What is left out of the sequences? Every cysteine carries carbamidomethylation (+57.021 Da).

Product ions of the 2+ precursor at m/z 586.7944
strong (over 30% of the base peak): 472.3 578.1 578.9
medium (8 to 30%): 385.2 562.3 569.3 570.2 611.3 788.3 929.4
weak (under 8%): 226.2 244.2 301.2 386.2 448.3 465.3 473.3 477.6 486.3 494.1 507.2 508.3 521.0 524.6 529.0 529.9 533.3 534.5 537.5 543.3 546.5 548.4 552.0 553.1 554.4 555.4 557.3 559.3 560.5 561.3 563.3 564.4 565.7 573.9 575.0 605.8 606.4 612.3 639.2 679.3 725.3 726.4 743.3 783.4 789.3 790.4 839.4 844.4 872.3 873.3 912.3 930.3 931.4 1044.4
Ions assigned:
578.1 → parent-H2O(2+)
788.3 → y7
929.4 → b8
562.3 → y5
611.3 → b5
385.2 → b3
930.3 → b8+i
789.3 → y7+i
872.3 → b7
725.3 → b6
244.2 → y2
301.2 → y3
448.3 → y4
844.4 → a7
563.3 → y5+i
873.3 → b7+i
226.2 → y2-H2O
726.4 → b6+i
612.3 → b5+i
386.2 → b3+i
Putative peptide: NNRPENFGPK
Chance of being right: 0.99
PTMs: none
Theoretical neutral mass: 1171.5734 Da
Intensity explained: 48%
Bond coverage: 5 of 9
Neutral mass: 1171.574 Da

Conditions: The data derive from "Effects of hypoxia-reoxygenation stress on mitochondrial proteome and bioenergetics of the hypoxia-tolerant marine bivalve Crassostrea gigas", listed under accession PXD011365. Sample: Magallana gigas. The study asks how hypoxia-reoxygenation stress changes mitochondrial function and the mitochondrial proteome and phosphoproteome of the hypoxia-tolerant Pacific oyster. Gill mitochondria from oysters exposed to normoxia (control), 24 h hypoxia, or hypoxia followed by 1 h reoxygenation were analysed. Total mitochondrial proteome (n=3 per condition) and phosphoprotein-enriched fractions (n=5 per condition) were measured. Sample conditions: material: gill mitochondria; extract: phosphoprotein-enriched mitochondrial proteins. Peptides were generated by digestion with trypsin. Fragments were measured at unit resolution, so match them within 0.5 m/z.